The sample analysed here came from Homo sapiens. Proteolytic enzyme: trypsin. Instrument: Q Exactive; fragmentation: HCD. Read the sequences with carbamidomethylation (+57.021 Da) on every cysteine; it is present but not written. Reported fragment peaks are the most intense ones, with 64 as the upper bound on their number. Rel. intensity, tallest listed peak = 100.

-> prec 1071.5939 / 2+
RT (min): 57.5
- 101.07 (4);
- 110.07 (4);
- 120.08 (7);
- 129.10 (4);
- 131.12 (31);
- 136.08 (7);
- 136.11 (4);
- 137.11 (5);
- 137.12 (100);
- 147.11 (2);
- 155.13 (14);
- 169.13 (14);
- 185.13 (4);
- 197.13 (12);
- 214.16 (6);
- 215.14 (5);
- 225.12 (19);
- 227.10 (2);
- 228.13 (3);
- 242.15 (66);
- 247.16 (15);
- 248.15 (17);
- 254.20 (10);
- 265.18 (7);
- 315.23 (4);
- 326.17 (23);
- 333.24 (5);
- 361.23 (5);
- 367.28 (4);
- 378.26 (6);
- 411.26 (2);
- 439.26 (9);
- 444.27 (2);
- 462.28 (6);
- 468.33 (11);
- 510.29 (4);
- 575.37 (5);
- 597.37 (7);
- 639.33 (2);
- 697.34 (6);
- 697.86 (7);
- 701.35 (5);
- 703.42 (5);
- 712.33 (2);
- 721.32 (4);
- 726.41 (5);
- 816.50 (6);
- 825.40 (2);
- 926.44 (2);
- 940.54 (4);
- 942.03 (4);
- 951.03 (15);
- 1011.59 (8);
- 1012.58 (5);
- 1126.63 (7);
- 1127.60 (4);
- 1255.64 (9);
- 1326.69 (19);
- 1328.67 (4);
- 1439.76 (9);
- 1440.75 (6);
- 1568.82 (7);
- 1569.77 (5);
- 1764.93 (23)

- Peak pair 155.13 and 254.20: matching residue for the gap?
  The observed gap, 99.07, agrees with the residue mass of valine (V), 99.07.

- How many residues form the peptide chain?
  It contains 19 residues.

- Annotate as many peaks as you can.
  155.13	y1
254.20	y2
367.28	y3
468.33	y4
597.37	y5
726.41	y6
940.54	y8
1011.59	y9
1255.64	y11
1326.69	y12
1439.76	y13
1568.82	y14
1764.93	y16
951.03	y17++
242.15	b2
378.26	b3
703.42	b6
816.50	b7
137.12	y1-H2O
942.03	y17-H2O++
225.12	b2-NH3
361.23	b3-NH3
214.16	a2
169.13	internal PV-CO
185.13	internal IA
197.13	internal PV
215.14	internal TL
265.18	internal QK(+8)
326.17	internal PVE
333.24	internal K(+8)PV
439.26	internal PVEI
462.28	internal K(+8)PVE
510.29	internal PVEIA
639.33	internal PVEIAE
101.07	imm. Q

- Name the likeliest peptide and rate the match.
    LQK(+8)PVEIAEDATLEETLVK(+8) 99%

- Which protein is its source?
  PIN2/TERF1-interacting telomerase inhibitor 1 (PINX1, Q96BK5), residues 302 to 320.

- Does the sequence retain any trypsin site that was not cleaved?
  No site was missed.

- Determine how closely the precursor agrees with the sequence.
  The m/z calculates to 1071.5974, so the error is -3.3 ppm.